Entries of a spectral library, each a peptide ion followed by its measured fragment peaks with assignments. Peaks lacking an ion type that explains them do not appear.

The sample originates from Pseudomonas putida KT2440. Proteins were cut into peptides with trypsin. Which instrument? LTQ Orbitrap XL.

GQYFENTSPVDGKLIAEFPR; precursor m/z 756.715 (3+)
169.061	35	b2-NH3
186.087	100	b2
349.150	23	b3
419.240	6	y3
573.322	13	y10++
619.322	14	y5
671.377	61	y12++
714.895	15	y13++
732.397	12	y6
822.447	24	y15++
845.481	13	y7
886.956	21	y16++
887.465	32	y16++ 13C
960.505	13	y17++
961.001	25	y17++ 13C
1030.595	13	y9
1042.021	13	y18++
1145.620	39	y10
1341.761	40	y12
Est. probability: 0.99

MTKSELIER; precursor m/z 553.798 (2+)
84.081	28	Imm-K-NH3
86.097	32	Imm-L/I
104.053	24	Imm-M
175.119	36	y1
205.100	22	a2
230.148	9	internal TK
233.096	8	b2
437.754	47	y7++
488.276	29	y8++
530.332	4	y4
544.793	4	prec-H2O++
659.369	10	y5
746.401	100	y6
874.500	28	y7
975.541	10	y8
Est. probability: 0.99

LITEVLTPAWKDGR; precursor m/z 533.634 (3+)
175.119	21	y1
199.180	100	a2
203.101	17	internal TE-CO
227.175	19	b2
231.096	56	internal TE
232.139	36	y2
330.166	29	internal TEV
415.218	32	y7++
465.744	18	y8++
571.822	4	y10++
686.860	10	y12++
829.431	83	y7
930.478	23	y8
1043.552	9	y9
Est. probability: 0.99